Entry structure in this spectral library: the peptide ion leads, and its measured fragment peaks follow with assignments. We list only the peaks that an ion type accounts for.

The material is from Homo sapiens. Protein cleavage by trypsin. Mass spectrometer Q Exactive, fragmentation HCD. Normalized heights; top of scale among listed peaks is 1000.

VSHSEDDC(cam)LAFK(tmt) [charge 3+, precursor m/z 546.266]
[
• 120.0810,204 = imm. F
• 133.0431,134 = imm. C(cam)
• 225.0979,158 = internal SH
• 230.1703,479 = cleaved tag
• 306.1558,116 = b(3)-H2O
• 324.1669,125 = b(3)
• 376.2757,882 = y(1)
• 385.6513,66 = b(7)++
• 411.1986,61 = b(4)
• 469.1676,56 = internal HSED
• 522.2327,28 = b(5)-H2O
• 523.3443,1000 = y(2)
• 540.2407,62 = b(5)
• 594.3811,612 = y(3)
• 637.2571,61 = b(6)-H2O
• 655.2681,97 = b(6)
• 707.4643,47 = y(4)
• 752.2852,72 = b(7)-H2O
• 770.2961,206 = b(7)
• 902.3319,78 = a(8)
• 912.3143,42 = b(8)-H2O
• 930.3248,182 = b(8)
]
Match probability: 99%

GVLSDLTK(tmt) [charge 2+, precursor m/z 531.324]
[
• 157.0972,864 = b(2)
• 173.1284,41 = internal LS-CO
• 183.1129,54 = internal LS-H2O
• 185.1648,133 = internal VL-CO
• 201.1235,97 = internal LS
• 213.1597,90 = internal VL
• 215.1390,29 = internal LT
• 230.1701,309 = cleaved tag
• 298.1397,136 = internal LSD-H2O
• 316.1504,81 = internal LSD
• 330.1659,38 = internal DLT
• 339.2024,65 = b(4)-H2O
• 344.2156,27 = y(4)-H2O++
• 376.2756,646 = y(1)
• 459.3129,25 = y(2)-H2O
• 477.3233,1000 = y(2)
• 572.3977,57 = y(3)-H2O
• 590.4075,521 = y(3)
• 687.4228,38 = y(4)-H2O
• 705.4344,332 = y(4)
• 905.5541,55 = y(6)
]
Match probability: 99%